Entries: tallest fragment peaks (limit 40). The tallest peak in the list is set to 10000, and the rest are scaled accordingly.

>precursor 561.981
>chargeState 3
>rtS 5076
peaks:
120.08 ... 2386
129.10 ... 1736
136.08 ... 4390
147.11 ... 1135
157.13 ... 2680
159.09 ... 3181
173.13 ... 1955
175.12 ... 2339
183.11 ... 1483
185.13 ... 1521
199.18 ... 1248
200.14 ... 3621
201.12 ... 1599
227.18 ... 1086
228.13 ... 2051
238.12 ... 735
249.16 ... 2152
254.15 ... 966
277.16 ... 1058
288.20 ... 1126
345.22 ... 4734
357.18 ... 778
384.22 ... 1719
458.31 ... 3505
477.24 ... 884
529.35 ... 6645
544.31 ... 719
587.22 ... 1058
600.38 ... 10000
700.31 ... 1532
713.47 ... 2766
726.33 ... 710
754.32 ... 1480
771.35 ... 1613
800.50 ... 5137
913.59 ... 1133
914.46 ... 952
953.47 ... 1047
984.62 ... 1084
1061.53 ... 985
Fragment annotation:
600.38  y6
529.35  y5
800.50  y8
345.22  y3
200.14  a2
458.31  y4
713.47  y7
157.13  int. IA-CO
175.12  y1
228.13  b2
173.13  int. LS-CO
771.35  b7
201.12  int. LS
700.31  b6
185.13  int. IA
183.11  int. LS-H2O
754.32  b7-NH3
913.59  y9
288.20  y2
984.62  y10
953.47  b9-H2O
357.18  b3
Proposed sequence: NLEDDIALSLAALGIR
P(correct): 0.99
Modifications: none
Elemental formula: C73H126N20O25
Calculated monoisotopic mass: 1682.9203 Da
Cleavages seen: 12 of 15
Observed mass: 1682.921 Da
Order not shown by the fragments: N1-L2, D4-I6

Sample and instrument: The sample under study is from Maribacter sp. MAR_2009_72. Digest: trypsin. How were the spectra acquired? On Q Exactive HF, using HCD.